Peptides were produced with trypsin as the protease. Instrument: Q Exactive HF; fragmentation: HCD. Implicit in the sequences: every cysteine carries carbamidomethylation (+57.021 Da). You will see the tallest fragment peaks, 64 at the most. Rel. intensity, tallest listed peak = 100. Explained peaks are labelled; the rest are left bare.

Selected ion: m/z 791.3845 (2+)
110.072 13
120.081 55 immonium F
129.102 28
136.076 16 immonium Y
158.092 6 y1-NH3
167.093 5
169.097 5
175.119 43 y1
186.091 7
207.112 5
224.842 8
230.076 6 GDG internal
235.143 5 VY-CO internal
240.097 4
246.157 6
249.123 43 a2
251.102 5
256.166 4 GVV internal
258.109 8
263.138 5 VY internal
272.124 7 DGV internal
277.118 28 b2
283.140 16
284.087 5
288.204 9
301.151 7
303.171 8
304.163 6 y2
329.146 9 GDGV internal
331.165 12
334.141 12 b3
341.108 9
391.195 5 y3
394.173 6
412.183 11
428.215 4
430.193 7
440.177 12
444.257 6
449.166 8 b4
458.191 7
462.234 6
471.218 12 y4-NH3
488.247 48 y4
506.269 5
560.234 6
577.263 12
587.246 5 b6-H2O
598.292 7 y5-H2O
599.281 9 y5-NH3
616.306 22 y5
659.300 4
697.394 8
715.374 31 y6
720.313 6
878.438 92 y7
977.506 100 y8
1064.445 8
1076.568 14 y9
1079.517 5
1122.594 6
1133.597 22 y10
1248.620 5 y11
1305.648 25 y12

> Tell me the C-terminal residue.
R (arginine).

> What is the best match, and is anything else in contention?
FEGDGVVYVQPSER
How sure: very strong
Other possibilities: n/a

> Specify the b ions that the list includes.
b2, b3 and b4.

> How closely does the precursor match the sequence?
From the calculated m/z, 791.3808, an error of +4.7 ppm follows.

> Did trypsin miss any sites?
Missed cleavages: none.